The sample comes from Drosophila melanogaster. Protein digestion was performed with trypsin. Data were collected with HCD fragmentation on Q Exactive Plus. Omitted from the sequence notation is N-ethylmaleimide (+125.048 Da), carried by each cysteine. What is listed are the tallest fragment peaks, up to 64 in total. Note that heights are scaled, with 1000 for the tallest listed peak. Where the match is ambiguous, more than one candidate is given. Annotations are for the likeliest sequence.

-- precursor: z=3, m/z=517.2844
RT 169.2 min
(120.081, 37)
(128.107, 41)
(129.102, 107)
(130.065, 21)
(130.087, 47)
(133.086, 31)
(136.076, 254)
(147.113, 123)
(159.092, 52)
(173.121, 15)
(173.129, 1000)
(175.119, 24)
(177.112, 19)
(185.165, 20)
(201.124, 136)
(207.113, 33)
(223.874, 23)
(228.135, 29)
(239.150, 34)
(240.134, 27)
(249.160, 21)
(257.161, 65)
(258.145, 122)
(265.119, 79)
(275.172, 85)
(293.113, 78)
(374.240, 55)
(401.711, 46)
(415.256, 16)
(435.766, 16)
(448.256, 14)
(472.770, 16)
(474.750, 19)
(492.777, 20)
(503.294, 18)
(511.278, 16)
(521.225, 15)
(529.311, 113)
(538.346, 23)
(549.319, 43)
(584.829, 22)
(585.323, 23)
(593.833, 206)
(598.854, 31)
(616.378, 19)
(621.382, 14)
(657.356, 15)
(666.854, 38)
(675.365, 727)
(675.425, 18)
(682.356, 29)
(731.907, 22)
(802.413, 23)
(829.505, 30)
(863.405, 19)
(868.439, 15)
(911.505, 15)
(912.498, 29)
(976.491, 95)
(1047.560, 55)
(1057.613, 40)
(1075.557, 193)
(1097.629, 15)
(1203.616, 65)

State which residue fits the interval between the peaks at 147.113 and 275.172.
Peak-to-peak difference 128.059; matches glutamine (Q), residue mass 128.059.

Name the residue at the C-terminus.
K, that is, lysine.

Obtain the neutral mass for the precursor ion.
1548.831 Da, obtained as 3 × (m/z − 1.00728).

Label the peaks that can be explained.
147.113 is y1, 275.172 is y2, 374.240 is y3, 829.505 is y6, 415.256 is y6^2, 472.770 is y7^2, 1057.613 is y8, 529.311 is y8^2, 593.833 is y9^2, 675.365 is y10^2, 731.907 is y11^2, 201.124 is b2, 129.102 is y1-H2O, 130.087 is y1-NH3, 257.161 is y2-H2O, 258.145 is y2-NH3, 584.829 is y9-H2O^2, 585.323 is y9-NH3^2, 666.854 is y10-NH3^2, 173.129 is a2, 511.278 is p-H2O^3, 228.135 is internal-VQ, 265.119 is internal-YE-CO, 293.113 is internal-YE, 521.225 is internal-YEID, 136.076 is immonium Y, 159.092 is immonium W

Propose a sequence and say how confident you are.
SLYEIDRWLVQK - 99%

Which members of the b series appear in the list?
b2.

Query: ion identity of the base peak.
Peak at m/z 173.129, assigned a2: the first 2 residues (SL), charge 1+, minus CO.